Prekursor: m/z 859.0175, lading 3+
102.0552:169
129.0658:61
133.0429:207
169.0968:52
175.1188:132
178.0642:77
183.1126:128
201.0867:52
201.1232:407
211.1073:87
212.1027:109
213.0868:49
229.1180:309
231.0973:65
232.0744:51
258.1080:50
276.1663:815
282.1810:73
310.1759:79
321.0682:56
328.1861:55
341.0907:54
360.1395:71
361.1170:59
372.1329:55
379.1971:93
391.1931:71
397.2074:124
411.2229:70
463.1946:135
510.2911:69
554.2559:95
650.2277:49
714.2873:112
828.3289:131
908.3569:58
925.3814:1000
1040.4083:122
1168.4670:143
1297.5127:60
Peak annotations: y1 +R = 175.1188 | y2 +T = 276.1663 | y3 +D = 391.1931 | y4 +Y = 554.2559 | y5 +C(cam) = 714.2873 | y6 +N = 828.3289 | y7 +P = 925.3814 | y7^2+ = 463.1946 | y8 +D = 1040.4083 | y10 +GA = 1168.4670 | y11 +E = 1297.5127 | b2 +EV = 229.1180 | b3 +V = 328.1861 | y7-17 = 908.3569 | b2-18 = 211.1073 | b3-18 = 310.1759 | b4-18 = 397.2074 | b5-18 = 510.2911 | a1 = 102.0552 | a2 = 201.1232 | int. GA = 129.0658 | int. AE = 201.0867 | int. PN = 212.1027 | int. DP = 213.0868 | int. TE = 231.0973 | int. C(cam)A = 232.0744 | int. AEG = 258.1080 | int. C(cam)C(cam) = 321.0682 | int. TEE = 360.1395 | int. C(cam)AE = 361.1170 | int. PNC(cam) = 372.1329 | int. PNC(cam)YD = 650.2277 | imm C(cam) = 133.0429
Candidate peptides: {"EVVSLTEEC(cam)C(cam)AEGADPNC(cam)YDTR": "firm"}
PTMs: carbamidomethylation on C9, carbamidomethylation on C10 and carbamidomethylation on C18
Monoisotopic mass: 2574.0309 Da
Precursor error: -0.1 ppm
Intensity explained: 90%
Bond coverage: 12 of 21
Protein match: Vitamin D-binding protein (Gc, P04276)
Observed mass: 2574.031 Da
Order not shown by the fragments: E1-V2, S4-A11, G13-A14

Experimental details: Derived from Rattus norvegicus. Experimental condition: method: nanoLC-MS/MS, data-dependent acquisition, label-free. Protease used: trypsin.